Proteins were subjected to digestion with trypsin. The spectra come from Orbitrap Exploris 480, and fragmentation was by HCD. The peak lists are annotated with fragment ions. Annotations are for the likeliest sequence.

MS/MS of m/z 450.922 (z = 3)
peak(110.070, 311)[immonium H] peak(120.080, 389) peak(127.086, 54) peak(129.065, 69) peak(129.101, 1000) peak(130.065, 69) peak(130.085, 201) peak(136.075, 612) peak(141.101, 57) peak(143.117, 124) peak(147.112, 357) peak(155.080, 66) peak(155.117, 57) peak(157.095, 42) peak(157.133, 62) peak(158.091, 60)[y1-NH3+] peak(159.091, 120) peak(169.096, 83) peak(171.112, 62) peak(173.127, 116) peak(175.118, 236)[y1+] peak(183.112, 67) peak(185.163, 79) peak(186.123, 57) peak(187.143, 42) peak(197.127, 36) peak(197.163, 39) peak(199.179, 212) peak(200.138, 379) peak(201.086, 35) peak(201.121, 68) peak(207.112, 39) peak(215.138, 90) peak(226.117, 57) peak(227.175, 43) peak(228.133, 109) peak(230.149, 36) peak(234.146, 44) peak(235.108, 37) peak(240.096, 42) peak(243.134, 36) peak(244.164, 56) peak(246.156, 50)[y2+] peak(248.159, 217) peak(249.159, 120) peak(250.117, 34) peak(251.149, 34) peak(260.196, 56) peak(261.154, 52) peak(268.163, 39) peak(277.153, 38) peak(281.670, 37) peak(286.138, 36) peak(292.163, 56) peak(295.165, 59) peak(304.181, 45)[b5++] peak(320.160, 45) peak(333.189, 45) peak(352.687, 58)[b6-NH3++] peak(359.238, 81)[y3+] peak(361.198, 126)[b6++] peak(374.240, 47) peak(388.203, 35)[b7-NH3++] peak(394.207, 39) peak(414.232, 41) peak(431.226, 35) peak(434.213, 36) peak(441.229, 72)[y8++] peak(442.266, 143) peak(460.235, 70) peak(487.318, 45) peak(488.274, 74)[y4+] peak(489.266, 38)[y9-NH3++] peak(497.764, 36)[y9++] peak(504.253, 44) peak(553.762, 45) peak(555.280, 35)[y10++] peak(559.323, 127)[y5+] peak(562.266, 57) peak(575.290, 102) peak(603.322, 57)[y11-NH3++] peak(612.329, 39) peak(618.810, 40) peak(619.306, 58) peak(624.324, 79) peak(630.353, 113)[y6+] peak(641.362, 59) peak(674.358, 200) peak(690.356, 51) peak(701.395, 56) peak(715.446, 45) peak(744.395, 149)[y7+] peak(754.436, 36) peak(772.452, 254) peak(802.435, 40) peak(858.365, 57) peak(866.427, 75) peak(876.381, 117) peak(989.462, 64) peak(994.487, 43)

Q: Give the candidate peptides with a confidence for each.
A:
1. KLDLHNAAEIAR, 99%
Looks chimeric with: KGLDINLK (2+, m/z 450.78): y1+ 147.11, b2+ 186.12, y2+ 260.20, y3+ 374.24, b4+ 414.23, y4+ 487.32, b6+ 641.36, b7+ 754.44, y7+ 772.45